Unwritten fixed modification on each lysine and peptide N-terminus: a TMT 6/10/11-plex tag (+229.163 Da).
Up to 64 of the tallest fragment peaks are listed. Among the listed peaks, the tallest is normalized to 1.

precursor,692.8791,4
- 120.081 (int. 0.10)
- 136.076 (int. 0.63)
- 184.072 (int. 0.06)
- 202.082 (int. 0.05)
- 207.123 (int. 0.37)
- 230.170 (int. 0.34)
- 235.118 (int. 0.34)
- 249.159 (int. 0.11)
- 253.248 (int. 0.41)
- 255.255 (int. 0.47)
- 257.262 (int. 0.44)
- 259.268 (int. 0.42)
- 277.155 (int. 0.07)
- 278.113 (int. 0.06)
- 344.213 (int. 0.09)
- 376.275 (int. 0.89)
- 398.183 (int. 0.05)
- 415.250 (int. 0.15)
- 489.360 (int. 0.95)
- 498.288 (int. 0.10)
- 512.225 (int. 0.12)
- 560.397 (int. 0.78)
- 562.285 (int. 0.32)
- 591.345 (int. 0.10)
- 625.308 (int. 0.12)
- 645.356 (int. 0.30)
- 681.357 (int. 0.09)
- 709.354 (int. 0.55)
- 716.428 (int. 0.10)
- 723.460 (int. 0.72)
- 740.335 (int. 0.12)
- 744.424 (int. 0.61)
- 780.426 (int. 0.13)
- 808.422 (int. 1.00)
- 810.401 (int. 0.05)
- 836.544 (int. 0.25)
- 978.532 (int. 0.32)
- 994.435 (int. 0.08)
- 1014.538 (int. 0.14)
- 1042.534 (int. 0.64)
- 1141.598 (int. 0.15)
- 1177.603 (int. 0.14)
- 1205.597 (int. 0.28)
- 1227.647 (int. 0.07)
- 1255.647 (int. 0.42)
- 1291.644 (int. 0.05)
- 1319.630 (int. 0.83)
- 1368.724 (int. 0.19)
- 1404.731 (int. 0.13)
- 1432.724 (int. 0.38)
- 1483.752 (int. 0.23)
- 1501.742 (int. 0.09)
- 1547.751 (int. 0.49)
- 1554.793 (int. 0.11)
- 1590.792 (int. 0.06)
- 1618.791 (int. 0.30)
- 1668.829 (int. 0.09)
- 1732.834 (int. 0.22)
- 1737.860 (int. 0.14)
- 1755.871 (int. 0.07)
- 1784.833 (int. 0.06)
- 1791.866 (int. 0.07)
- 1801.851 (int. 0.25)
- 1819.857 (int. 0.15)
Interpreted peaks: 376.275 = y(1) +K, 489.360 = y(2) +L, 560.397 = y(3) +A, 723.460 = y(4) +Y, 836.544 = y(5) +I, 344.213 = b(1) +N, 415.250 = b(2) +A, 562.285 = b(3) +M(+15.99), 709.354 = b(4) +F, 808.422 = b(5) +V, 1042.534 = b(7) +PH, 1205.597 = b(8) +Y, 1319.630 = b(9) +N, 1432.724 = b(10) +L, 1547.751 = b(11) +N(+0.98), 1618.791 = b(12) +A, 1732.834 = b(13) +N, 1819.857 = b(14) +S, 716.428 = y(11)-H2O 2+, 498.288 = b(3)-CH4SO, 645.356 = b(4)-CH4SO, 744.424 = b(5)-CH4SO, 978.532 = b(7)-CH4SO, 1141.598 = b(8)-CH4SO, 1255.647 = b(9)-CH4SO, 1368.724 = b(10)-CH4SO, 1483.752 = b(11)-CH4SO, 1554.793 = b(12)-CH4SO, 1668.829 = b(13)-CH4SO, 1755.871 = b(14)-CH4SO, 1801.851 = b(14)-H2O, 681.357 = a(4), 780.426 = a(5), 1014.538 = a(7), 1177.603 = a(8), 1291.644 = a(9), 1404.731 = a(10), 1590.792 = a(12), 1791.866 = a(14), 184.072 = internal NS-H2O, 202.082 = internal NS, 207.123 = internal PH-CO, 235.118 = internal PH, 249.159 = internal IY-CO, 277.155 = internal IY, 278.113 = internal YN, 398.183 = internal PHY, 512.225 = internal PHYN, 625.308 = internal PHYNL, 740.335 = internal PHYNLN(+0.98), 120.081 = imm(F), 136.076 = imm(Y), 230.170 = whole tag
Candidate: NAM(+15.99)FVPHYNLN(+0.98)ANSIIYALK
Probability: 70%
Runners-up: NAM(+15.99)FVPHYNLNAN(+0.98)SIIYALK - 20%

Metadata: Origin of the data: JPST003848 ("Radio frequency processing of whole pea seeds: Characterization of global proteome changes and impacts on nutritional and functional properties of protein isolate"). Species sampled: Lathyrus oleraceus subsp. oleraceus. Experimental condition: material: seed protein isolate. The digestion used trypsin. Mass spectrometer used: Q Exactive.